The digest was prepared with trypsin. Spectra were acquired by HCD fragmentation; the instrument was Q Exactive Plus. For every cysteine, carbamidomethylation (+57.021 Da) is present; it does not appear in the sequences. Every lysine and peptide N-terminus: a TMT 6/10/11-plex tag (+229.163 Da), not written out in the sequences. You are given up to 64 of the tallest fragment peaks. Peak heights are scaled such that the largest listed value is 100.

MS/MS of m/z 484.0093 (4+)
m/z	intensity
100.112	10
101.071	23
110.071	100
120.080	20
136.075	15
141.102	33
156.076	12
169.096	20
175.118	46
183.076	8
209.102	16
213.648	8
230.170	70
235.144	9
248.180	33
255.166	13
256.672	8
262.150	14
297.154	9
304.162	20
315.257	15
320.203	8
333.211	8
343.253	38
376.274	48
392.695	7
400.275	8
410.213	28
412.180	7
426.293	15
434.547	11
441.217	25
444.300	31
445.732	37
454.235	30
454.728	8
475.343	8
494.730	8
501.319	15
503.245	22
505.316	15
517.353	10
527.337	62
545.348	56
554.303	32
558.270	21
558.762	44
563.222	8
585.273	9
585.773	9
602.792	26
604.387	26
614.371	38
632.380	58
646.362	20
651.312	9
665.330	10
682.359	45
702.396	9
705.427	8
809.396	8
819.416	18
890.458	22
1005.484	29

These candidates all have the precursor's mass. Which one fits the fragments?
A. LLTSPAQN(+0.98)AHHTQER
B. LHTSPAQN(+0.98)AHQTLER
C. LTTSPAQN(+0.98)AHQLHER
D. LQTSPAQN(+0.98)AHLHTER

The answer is C.

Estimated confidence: 99%
Peaks accounted for: 110.071 imm H, 230.170 cleaved tag, 527.337 b3-H2O, 632.380 b4, 545.348 b3, 175.118 y1, 682.359 y5, 558.762 y9-NH3++, 614.371 b4-H2O, 343.253 b1, 445.732 y7++, 141.102 int PA-CO, 554.303 y4, 444.300 b2, 1005.484 y8, 410.213 y6++, 604.387 a4, 602.792 y10++, 441.217 y3, 101.071 imm Q, 890.458 y7, 503.245 y8++, 558.270 y9-H2O++, 304.162 y2, 169.096 int PA, 819.416 y6, 209.102 int AH, 315.257 a1, 426.293 b2-H2O, 434.547 y11+++, 517.353 a3, 665.330 y5-NH3, 297.154 int PAQ, 651.312 y11++, 494.730 y8-NH3++, 412.180 int PAQN(+0.98)